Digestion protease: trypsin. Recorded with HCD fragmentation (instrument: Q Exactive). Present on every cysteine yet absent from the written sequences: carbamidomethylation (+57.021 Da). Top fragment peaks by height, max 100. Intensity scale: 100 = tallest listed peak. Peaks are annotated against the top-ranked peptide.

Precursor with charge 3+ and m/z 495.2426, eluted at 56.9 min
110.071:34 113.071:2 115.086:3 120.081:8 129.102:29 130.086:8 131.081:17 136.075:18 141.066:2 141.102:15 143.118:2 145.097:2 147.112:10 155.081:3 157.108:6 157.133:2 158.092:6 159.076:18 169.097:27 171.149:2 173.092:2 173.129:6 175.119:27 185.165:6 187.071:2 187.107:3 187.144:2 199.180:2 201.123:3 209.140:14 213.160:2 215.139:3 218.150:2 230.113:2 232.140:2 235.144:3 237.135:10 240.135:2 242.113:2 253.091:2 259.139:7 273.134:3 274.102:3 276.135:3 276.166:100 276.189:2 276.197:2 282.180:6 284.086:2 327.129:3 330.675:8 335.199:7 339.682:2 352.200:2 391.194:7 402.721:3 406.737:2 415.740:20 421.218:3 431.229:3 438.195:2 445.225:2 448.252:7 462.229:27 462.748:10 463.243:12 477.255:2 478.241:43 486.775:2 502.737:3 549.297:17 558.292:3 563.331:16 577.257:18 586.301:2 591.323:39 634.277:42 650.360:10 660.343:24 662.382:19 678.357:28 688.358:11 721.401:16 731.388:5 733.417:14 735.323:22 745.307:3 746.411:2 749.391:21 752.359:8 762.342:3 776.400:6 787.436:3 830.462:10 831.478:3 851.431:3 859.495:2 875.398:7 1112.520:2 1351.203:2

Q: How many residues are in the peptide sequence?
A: The peptide is 14 residues long.

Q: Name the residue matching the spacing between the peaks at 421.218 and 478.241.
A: For a gap of 57.023, the match is glycine (G), with residue mass 57.021.

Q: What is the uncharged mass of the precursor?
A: 1482.706 Da, i.e. (m/z − 1.00728) × 3.

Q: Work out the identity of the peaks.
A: {"175.119": "y1 +R", "276.166": "y2 +T", "391.194": "y3 +D", "462.229": "y4 +A", "577.257": "y5 +D", "634.277": "y6 +G", "735.323": "y7 +T", "421.218": "b3 +RTY", "478.241": "b4 +G", "591.323": "b5 +L", "678.357": "b6 +S", "339.682": "b6^2", "749.391": "b7 +A", "157.108": "y1-H2O", "158.092": "y1-NH3", "259.139": "y2-NH3", "438.195": "y9-H2O^2", "660.343": "b6-H2O", "330.675": "b6-H2O^2", "731.388": "b7-H2O", "445.225": "b9-H2O^2", "502.737": "b10-H2O^2", "563.331": "a5", "650.360": "a6", "721.401": "a7", "131.081": "int(SA-CO)", "141.066": "int(SA-H2O)", "145.097": "int(AT-CO)", "155.081": "int(AT-H2O)", "159.076": "int(SA)", "173.092": "int(AT)", "173.129": "int(LS-CO)", "187.071": "int(DA)", "201.123": "int(LS)", "230.113": "int(ATG)", "274.102": "int(TGD)", "136.075": "Imm-Y"}

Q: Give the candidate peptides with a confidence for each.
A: RTYGLSATGDADTR (prob. 0.99)

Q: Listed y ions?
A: y1, y2, y3, y4, y5, y6 and y7.

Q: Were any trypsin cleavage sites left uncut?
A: 1 left uncut: after R1.

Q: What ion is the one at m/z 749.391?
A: What appears at m/z 749.391 is b7, namely the first 7 residues (RTYGLSA), charge 1+.

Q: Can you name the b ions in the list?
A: b3, b4, b5, b6 and b7.